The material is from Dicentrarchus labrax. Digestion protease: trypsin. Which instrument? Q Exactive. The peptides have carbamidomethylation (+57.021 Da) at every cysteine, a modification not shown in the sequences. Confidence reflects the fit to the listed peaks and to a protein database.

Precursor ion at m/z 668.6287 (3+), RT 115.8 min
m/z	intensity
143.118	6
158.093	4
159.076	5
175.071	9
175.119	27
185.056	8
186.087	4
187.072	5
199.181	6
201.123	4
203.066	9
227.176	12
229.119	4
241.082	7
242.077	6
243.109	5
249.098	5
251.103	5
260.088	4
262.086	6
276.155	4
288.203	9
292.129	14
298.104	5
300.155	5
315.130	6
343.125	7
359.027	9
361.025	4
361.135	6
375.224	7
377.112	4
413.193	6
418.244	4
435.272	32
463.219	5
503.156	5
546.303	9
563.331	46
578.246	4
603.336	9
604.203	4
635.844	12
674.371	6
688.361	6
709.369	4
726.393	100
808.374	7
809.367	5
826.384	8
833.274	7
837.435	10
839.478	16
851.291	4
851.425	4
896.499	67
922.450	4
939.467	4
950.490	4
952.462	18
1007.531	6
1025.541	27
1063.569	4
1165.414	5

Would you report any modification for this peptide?
No, there is none to report.

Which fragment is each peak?
mz,ion
175.119,y1 +R
288.203,y2 +L
435.272,y3 +F
563.331,y4 +Q
726.393,y5 +Y
839.478,y6 +L
896.499,y7 +G
1025.541,y8 +E
203.066,b2 +DS
260.088,b3 +G
361.135,b4 +T
851.291,b9
1165.414,b12 +QEG
158.093,y1-NH3
418.244,y3-NH3
546.303,y4-NH3
709.369,y5-NH3
1007.531,y8-H2O
185.056,b2-H2O
242.077,b3-H2O
343.125,b4-H2O
503.156,b5-H2O
604.203,b6-H2O
833.274,b9-H2O
175.071,a2
159.076,int. GT
186.087,int. GQ
187.072,int. EG
243.109,int. GGQ
262.086,int. TC
292.129,int. YQ
300.155,int. EGL
315.130,int. GQE
377.112,int. CTD
463.219,int. EGLY

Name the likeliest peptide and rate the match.
- DSGTCTDGGQEGLYQFLR (0.99)